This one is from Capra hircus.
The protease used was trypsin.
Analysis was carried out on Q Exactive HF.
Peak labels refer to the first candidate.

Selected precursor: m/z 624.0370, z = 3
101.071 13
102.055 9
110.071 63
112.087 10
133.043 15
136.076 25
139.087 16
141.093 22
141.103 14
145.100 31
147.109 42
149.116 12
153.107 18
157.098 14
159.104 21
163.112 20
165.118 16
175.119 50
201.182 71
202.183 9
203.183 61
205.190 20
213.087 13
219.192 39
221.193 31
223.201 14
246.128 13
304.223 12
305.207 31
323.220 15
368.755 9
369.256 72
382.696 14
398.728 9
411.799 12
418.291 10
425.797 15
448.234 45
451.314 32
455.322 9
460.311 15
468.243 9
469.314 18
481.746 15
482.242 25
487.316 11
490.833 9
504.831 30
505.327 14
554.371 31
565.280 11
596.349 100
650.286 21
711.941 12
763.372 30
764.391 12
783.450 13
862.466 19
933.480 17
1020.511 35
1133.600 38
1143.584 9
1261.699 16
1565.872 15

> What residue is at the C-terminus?
Residue: arginine (R).

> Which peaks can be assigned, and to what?
112.087: imm. R-NH3 | 133.043: imm. C(cam) | 175.119: y1 | 369.256: b1 2+ | 425.797: b2 2+ | 448.234: y3 | 460.311: b3-H2O 2+ | 469.314: b3 2+ | 504.831: b4 2+ | 554.371: b5 2+ | 650.286: y5 | 711.941: b8 2+ | 763.372: y6 | 783.450: b9-NH3 2+ | 933.480: y8 | 1020.511: y9 | 1133.600: y10 | 1565.872: b9-NH3

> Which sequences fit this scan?
[iTRAQ8plex]-K[iTRAQ8plex]LSAVLSDC[Carbamidomethyl]IR 99%

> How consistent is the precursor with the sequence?
Calculated m/z: 624.0395; error: -4.0 ppm.

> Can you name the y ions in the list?
y1, y3, y5, y6, y8, y9 and y10.

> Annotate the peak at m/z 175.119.
The peak at m/z 175.119 is y1: the last residue (R), charge 1+.